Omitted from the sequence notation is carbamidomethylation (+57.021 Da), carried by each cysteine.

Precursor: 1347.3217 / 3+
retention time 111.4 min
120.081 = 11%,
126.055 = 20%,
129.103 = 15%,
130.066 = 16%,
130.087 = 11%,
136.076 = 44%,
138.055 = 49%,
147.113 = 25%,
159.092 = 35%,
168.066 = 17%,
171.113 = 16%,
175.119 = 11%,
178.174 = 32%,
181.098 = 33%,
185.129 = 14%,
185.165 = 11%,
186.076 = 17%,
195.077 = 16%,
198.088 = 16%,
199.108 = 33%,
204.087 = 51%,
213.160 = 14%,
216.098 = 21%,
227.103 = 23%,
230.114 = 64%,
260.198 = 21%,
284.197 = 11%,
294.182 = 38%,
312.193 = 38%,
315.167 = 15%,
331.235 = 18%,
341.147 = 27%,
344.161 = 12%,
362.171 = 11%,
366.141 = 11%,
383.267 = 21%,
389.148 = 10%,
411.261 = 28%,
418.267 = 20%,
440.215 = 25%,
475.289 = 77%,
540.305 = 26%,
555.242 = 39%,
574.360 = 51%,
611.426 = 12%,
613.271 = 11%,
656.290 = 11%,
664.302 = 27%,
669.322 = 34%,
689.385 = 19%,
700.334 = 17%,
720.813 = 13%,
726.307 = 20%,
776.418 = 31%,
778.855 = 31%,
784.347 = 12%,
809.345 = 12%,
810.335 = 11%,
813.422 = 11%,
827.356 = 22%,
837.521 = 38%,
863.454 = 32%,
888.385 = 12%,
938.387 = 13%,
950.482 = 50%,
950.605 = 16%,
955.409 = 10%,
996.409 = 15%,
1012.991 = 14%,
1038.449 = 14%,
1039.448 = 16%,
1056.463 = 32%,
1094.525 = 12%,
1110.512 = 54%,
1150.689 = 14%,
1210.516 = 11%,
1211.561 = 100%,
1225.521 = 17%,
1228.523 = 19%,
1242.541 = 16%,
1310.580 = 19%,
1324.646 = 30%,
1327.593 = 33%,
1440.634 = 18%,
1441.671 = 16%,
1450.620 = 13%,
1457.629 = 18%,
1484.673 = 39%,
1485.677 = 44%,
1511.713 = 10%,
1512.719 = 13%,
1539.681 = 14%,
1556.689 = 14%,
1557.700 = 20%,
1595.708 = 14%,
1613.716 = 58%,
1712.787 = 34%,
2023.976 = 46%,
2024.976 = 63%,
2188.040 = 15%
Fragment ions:
y1 +K: 147.113
y2 +L: 260.198
y3 +A: 331.235
y4 +S: 418.267
y5 +G: 475.289
y6 +V: 574.360
y7 +D: 689.385
y8 +S: 776.418
y9 +S: 863.454
y10 +S: 950.482
y11 +C: 1110.512
y12 +T: 1211.561
y13 +I: 1324.646
y14 +C: 1484.673
y15 +E: 1613.716
y16 +V: 1712.787
y19 +PTL: 2023.976
b2 +TQ: 230.114
b6: 669.322
b7 +D: 784.347
b9 +GN: 955.409
b10 +T: 1056.463
b11 +W: 1242.541
b13 +SQ: 1457.629
b14 +V: 1556.689
y1-H2O: 129.103
y1-NH3: 130.087
y15-H2O: 1595.708
b9-NH3: 938.387
b10-H2O: 1038.449
b11-NH3: 1225.521
b14-NH3: 1539.681
internal-PT-CO: 171.113
internal-PT-H2O: 181.098
internal-IA: 185.129
internal-VI-CO: 185.165
internal-NT-H2O: 198.088
internal-PT: 199.108
internal-VI: 213.160
internal-NT: 216.098
internal-PE: 227.103
internal-VIA: 284.197
internal-PTL-H2O: 294.182
internal-PTL: 312.193
internal-SQV: 315.167
internal-PEN: 341.147
internal-YPT-H2O: 344.161
internal-YPT: 362.171
internal-VEC: 389.148
internal-PTLV: 411.261
internal-PENV: 440.215
internal-PTLVE: 540.305
internal-PENVD: 555.242
internal-PTLVEC: 700.334
immonium Y: 136.076
immonium W: 159.092
b10-H2O iso1: 1039.448
y14 iso1: 1485.677
b14 iso1: 1557.700
y19 iso1: 2024.976
Potential peptides:
- TQPENVDGNTWSQVIALYPTLVECITCSSSDVGSALK	99%
Chemical formula: C173H275N45O62S2
Calculated monoisotopic mass: 4038.9191 Da
Precursor mass error: +6.0 ppm
Share of listed intensity explained: 70%
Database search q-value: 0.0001
Organism: Mus musculus
Observed mass: 4038.943 Da

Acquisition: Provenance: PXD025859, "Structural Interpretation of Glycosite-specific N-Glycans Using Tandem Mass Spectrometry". The digestion used trypsin. Run on Orbitrap Fusion Lumos, fragmented with HCD.